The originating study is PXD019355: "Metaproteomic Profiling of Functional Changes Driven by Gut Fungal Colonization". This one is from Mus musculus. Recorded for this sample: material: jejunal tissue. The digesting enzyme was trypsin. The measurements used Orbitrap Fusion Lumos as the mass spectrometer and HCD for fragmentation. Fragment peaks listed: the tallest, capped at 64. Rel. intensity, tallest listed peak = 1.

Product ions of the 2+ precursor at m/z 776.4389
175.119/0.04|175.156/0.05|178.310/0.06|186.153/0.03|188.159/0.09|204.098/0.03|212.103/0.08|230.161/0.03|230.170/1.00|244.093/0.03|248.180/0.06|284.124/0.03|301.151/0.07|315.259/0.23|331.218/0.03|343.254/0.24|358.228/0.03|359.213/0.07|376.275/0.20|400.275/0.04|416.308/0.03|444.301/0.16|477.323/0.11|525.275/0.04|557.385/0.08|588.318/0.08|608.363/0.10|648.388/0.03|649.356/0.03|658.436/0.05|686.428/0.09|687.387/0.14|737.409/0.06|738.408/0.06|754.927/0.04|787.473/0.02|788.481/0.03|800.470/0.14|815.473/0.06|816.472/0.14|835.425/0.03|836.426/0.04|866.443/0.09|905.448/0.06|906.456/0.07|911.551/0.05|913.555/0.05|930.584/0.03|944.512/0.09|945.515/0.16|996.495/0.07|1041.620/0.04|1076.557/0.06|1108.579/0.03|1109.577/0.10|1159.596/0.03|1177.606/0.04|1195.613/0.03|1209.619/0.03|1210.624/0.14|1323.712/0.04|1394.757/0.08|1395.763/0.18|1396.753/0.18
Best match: [+229.1629]-ITLEEEMTK[+229.1629]
Match probability: 99%
Mods: a TMT 6/10/11-plex tag on the N-terminus and a TMT 6/10/11-plex tag on K9; Formula: C62[13C]8H120N12[15N]2O22S; Theoretical neutral mass: 1550.8631 Da; Bonds covered: 8 of 8; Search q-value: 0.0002; Taxon: Mus musculus; Observed mass: 1550.863 Da; Order not fixed by the main ion series: none
Interpreted peaks: whole tag = 230.170, b1 = 343.254, a1 = 315.259, y1 = 376.275, b2 = 444.301, y2 = 477.323, y3 = 608.363, b4 = 686.428, b6 = 944.512, y5 = 866.443, b3 = 557.385, y4 = 737.409, b5 = 815.473, a4 = 658.436, y7 = 1108.579, y8 = 1209.619, a2 = 416.308, a5 = 787.473